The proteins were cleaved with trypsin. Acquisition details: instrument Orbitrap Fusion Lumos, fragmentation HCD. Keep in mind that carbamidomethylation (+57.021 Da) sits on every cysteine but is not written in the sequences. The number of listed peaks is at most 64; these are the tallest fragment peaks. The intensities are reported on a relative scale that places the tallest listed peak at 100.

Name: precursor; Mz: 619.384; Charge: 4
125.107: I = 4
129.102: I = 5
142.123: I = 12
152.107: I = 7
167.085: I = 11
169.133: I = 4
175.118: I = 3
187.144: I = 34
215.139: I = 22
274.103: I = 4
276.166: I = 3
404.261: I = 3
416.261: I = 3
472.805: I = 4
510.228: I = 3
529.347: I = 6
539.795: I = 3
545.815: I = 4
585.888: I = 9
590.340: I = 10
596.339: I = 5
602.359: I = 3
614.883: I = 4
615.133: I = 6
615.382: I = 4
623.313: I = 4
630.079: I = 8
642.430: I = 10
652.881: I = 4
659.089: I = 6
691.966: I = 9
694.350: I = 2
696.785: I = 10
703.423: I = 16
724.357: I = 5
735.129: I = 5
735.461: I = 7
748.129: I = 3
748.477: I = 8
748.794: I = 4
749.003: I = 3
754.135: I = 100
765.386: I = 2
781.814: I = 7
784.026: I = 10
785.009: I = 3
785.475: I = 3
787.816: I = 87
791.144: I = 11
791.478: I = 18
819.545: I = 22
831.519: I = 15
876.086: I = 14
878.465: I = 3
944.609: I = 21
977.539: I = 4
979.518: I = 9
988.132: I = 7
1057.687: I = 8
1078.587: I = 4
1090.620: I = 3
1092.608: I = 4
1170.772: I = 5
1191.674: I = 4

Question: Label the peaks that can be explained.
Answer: 175.12 is y1 +R, 276.17 is y2 +T, 404.26 is y3 +K, 590.34 is y4 +W, 703.42 is y5 +I, 831.52 is y6 +K, 416.26 is y6++, 944.61 is y7 +L, 472.81 is y7++, 1057.69 is y8 +L, 529.35 is y8++, 1170.77 is y9 +L, 585.89 is y9++, 642.43 is y10++ +I, 691.97 is y11++ +V, 784.03 is y13++ +AI, 819.55 is y14++ +A, 876.09 is y15++ +L, 630.08 is y16+++ +H, 988.13 is y17++ +S, 659.09 is y17+++, 696.79 is y18+++ +L, 735.13 is y19+++ +D, 754.14 is y20+++ +G, 787.82 is y21+++ +T, 215.14 is b2 +LT, 724.36 is b7, 979.52 is b10 +LAA, 1092.61 is b11 +I, 1191.67 is b12 +V, 596.34 is b12++, 652.88 is b13++ +I, 187.14 is a2, 614.88 is precursor-H2O++++, 615.13 is precursor-NH3++++, 274.10 is int TGD, 615.38 is precursor-NH3++++ isotope, 735.46 is y19+++ isotope

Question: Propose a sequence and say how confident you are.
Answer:
#1 LTGDLSHLAAIVILLLKIWKTR (very strong)

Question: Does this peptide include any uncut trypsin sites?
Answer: 2 missed, following K17 and K20.

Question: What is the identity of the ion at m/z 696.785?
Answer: m/z 696.785 represents y18+++, namely the last 18 residues (LSHLAAIVILLLKIWKTR), charge 3+.